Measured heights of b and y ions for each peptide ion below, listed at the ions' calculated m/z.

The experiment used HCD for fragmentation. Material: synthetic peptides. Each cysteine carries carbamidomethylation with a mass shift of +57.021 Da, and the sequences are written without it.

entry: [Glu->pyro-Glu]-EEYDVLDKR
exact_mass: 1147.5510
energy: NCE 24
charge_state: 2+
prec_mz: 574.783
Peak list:
  303.214 = 100.0 y2
  519.172 = 48.0 b4
  531.325 = 41.0 y4
  618.241 = 40.0 b5
  454.745 = 30.0 y7^2
  418.241 = 21.0 y3
  315.700 = 19.0 y5^2
  630.393 = 19.0 y5
  373.214 = 13.0 y6^2
  175.119 = 8.0 y1
  745.420 = 8.0 y6
  731.325 = 7.0 b6
  404.145 = 6.0 b3
  241.082 = 3.0 b2
  846.352 = 3.0 b7
  908.484 = 2.0 y7

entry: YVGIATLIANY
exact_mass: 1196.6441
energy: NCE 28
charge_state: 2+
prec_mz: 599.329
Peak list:
  182.081 = 100.0 y1
  296.124 = 92.0 y2
  718.413 = 91.0 b7
  263.139 = 55.0 b2
  831.497 = 48.0 b8
  367.161 = 45.0 y3
  320.160 = 34.0 b3
  605.329 = 30.0 b6
  902.535 = 23.0 b9
  504.282 = 15.0 b5
  480.245 = 14.0 y4
  433.245 = 12.0 b4
  593.329 = 11.0 y5
  935.520 = 11.0 y9
  1016.578 = 11.0 b10
  765.414 = 3.0 y7

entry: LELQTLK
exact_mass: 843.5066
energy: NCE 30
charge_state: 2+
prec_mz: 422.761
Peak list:
  602.387 = 100.0 y5
  731.430 = 63.0 y6
  243.134 = 38.0 b2
  147.113 = 27.0 y1
  361.245 = 25.0 y3
  489.303 = 11.0 y4
  260.197 = 8.0 y2

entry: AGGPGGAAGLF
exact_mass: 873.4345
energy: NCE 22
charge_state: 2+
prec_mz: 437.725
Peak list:
  166.086 = 100.0 y1
  709.363 = 34.0 b10
  596.279 = 20.0 b9
  279.170 = 6.0 y2
  468.220 = 6.0 b7
  397.183 = 5.0 b6
  539.257 = 5.0 b8
  283.140 = 2.0 b4
  336.192 = 2.0 y3
  340.162 = 2.0 b5
  407.229 = 2.0 y4
  689.362 = 2.0 y8
  478.266 = 1.0 y5

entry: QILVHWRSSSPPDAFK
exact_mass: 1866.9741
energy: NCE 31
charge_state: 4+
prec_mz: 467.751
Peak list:
  577.298 = 100.0 y5
  147.113 = 57.5 y1
  480.245 = 43.8 y4
  365.218 = 41.3 y3
  707.847 = 33.7 y12^2
  294.181 = 32.5 y2
  639.317 = 30.0 y11^2
  337.679 = 28.8 y6^2
  468.227 = 28.8 y9^2
  472.234 = 26.2 y12^3
  546.278 = 23.8 y10^2
  674.351 = 18.8 y6
  597.823 = 13.7 b10^2
  757.381 = 12.5 y13^2
  242.150 = 8.8 b2
  505.256 = 8.8 y13^3
  542.951 = 6.2 y14^3
  183.113 = 5.0 y3^2
  289.153 = 3.8 y5^2
  554.307 = 3.8 b9^2
  580.646 = 3.8 y15^3
  355.234 = 2.5 b3

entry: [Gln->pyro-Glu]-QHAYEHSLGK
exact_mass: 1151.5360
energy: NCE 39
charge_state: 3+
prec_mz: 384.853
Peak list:
  249.098 = 100.0 b2
  320.135 = 56.0 b3
  204.134 = 35.0 y2
  147.113 = 12.0 y1
  375.154 = 10.0 b6^2
  404.250 = 9.0 y4
  483.199 = 9.0 b4
  317.218 = 7.0 y3
  612.241 = 7.0 b5
  271.158 = 3.0 y5^2
  418.670 = 3.0 b7^2
  541.309 = 2.0 y5
  670.352 = 1.0 y6

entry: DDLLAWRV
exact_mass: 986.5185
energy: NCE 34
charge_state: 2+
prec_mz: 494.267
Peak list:
  531.304 = 100.0 y4
  644.388 = 66.0 y5
  344.145 = 40.0 b3
  231.061 = 27.0 b2
  460.267 = 27.0 y3
  757.472 = 11.0 y6
  118.086 = 9.0 y1
  274.187 = 7.0 y2
  457.229 = 4.0 b4

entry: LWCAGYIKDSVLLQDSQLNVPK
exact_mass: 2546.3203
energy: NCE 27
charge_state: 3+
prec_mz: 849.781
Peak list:
  244.166 = 100.0 y2
  900.479 = 45.2 y8
  1028.537 = 41.9 y9
  300.171 = 29.0 b2
  1141.621 = 25.8 y10
  785.452 = 22.6 y7
  460.201 = 19.4 b3
  1124.586 = 19.4 y20^2
  1293.630 = 16.1 b11
  1254.705 = 12.9 y11
  1406.714 = 12.9 b12
  343.234 = 9.7 y3
  457.277 = 9.7 y4
  570.361 = 9.7 y5
  698.420 = 9.7 y6
  1009.052 = 9.7 y18^2
  1044.570 = 9.7 y19^2
  147.113 = 6.5 y1
  514.772 = 6.5 y9^2
  647.318 = 6.5 b11^2
  751.323 = 6.5 b6
  824.432 = 6.5 b14^2
  1152.588 = 6.5 b20^2
  1519.798 = 6.5 b13
  627.856 = 3.2 y11^2
  703.860 = 3.2 b12^2
  842.467 = 3.2 y15^2
  881.945 = 3.2 b15^2
  1103.054 = 3.2 b19^2

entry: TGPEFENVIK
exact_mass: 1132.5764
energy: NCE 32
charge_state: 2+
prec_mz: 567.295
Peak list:
  488.261 = 100.0 y8^2
  749.419 = 46.0 y6
  878.462 = 24.0 y7
  147.113 = 20.0 y1
  260.197 = 19.0 y2
  602.351 = 14.0 y5
  975.515 = 13.0 y8
  516.772 = 10.0 y9^2
  159.076 = 9.0 b2
  473.308 = 7.0 y4
  256.129 = 5.0 b3
  1032.536 = 5.0 y9
  874.394 = 4.0 b8
  359.265 = 3.0 y3
  385.172 = 3.0 b4

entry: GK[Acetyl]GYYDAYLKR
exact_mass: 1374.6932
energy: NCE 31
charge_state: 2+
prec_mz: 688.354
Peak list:
  1148.573 = 100.0 y9
  928.489 = 51.0 y7
  228.134 = 34.0 b2
  650.398 = 31.0 y5
  285.156 = 30.0 b3
  765.425 = 29.0 y6
  1091.552 = 21.0 y8
  175.119 = 14.0 y1
  574.790 = 14.0 y9^2
  659.843 = 9.0 y10^2
  416.298 = 8.0 y3
  579.361 = 8.0 y4
  303.214 = 6.0 y2
  448.219 = 4.0 b4
  464.748 = 4.0 y7^2
  546.280 = 4.0 y8^2

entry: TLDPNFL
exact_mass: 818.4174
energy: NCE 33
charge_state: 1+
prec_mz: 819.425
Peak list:
  490.266 = 100.0 y4
  330.166 = 26.0 b3
  215.139 = 18.0 b2
  688.330 = 17.0 b6
  605.293 = 14.0 y5
  279.170 = 11.0 y2
  541.262 = 11.0 b5
  393.213 = 9.0 y3

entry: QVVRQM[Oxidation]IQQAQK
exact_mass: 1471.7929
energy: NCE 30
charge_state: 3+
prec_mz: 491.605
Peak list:
  623.340 = 100.0 y10^2
  573.806 = 41.0 y9^2
  602.326 = 36.0 y5
  474.267 = 30.0 y4
  147.113 = 29.0 y1
  346.208 = 17.0 y3
  715.410 = 16.0 y6
  275.171 = 13.0 y2
  672.874 = 12.0 y11^2
  483.304 = 10.0 b4
  228.134 = 8.0 b2
  500.274 = 6.0 b8^2
  599.822 = 4.0 b10^2
  663.851 = 4.0 b11^2
  436.245 = 2.0 b7^2
  564.303 = 1.0 b9^2

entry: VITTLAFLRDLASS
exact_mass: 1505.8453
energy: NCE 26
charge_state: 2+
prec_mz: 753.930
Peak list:
  979.521 = 100.0 y9
  908.484 = 59.0 y8
  213.160 = 57.0 b2
  193.082 = 53.0 y2
  1294.700 = 43.0 y12
  648.331 = 34.0 y6
  1314.778 = 33.0 b12
  761.415 = 29.0 y7
  565.832 = 28.0 b10^2
  1243.741 = 25.0 b11
  1092.605 = 24.0 y10
  528.339 = 23.0 b5
  415.255 = 22.0 b4
  1130.657 = 22.0 b10
  314.207 = 20.0 b3
  599.376 = 19.0 b6
  1193.652 = 18.0 y11
  264.119 = 16.0 y3
  657.893 = 15.0 b12^2
  622.374 = 12.0 b11^2
  1015.630 = 10.0 b9
  746.445 = 7.0 b7
  701.409 = 6.0 b13^2
  106.050 = 5.0 y1
  647.854 = 5.0 y12^2
  492.230 = 3.0 y5
  508.319 = 3.0 b9^2
  597.330 = 3.0 y11^2
  859.529 = 3.0 b8
  377.203 = 2.0 y4
  546.806 = 2.0 y10^2